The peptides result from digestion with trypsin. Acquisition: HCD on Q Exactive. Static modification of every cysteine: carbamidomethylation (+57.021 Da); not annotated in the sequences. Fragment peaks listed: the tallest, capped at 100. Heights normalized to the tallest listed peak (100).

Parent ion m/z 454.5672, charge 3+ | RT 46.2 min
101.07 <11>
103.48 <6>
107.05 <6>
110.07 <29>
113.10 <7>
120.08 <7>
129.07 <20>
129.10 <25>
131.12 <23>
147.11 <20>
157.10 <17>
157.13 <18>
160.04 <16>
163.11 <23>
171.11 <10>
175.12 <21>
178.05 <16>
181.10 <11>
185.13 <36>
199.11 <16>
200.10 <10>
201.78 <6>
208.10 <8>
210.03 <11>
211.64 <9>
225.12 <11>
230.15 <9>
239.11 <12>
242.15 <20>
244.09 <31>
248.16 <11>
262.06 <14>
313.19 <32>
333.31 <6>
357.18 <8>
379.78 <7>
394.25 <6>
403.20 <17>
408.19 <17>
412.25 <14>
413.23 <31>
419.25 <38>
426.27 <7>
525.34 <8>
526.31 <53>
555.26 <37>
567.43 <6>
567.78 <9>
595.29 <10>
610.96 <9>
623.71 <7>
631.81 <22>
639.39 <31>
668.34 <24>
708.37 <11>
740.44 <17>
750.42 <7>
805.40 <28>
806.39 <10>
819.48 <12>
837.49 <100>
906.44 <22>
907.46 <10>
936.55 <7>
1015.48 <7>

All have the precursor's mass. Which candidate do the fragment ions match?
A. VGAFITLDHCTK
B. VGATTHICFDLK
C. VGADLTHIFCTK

C
Matched b and y ions per candidate: 6 for A, 4 for B and 11 for C.

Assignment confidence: 99%
Explained peaks: y(1) 147.11, y(2) 248.16, y(3) 408.19, y(4) 555.26, y(5) 668.34, y(6) 805.40, y(6)²⁺ 403.20, y(7) 906.44, y(9)²⁺ 567.78, y(11)²⁺ 631.81, b(2) 157.10, y(2)-H2O 230.15, a(2) 129.10, internal GAD 244.09, internal GADL 357.18, imm H 110.07, imm F 120.08
Probable co-eluting peptide: IQALVPTILTHR/3 at m/z 454.61, with y(1) 175.12, b(2) 242.15, b(3) 313.19, y(3) 413.23, b(5) 525.34, y(4) 526.31, y(5) 639.39, y(6) 740.44, y(7) 837.49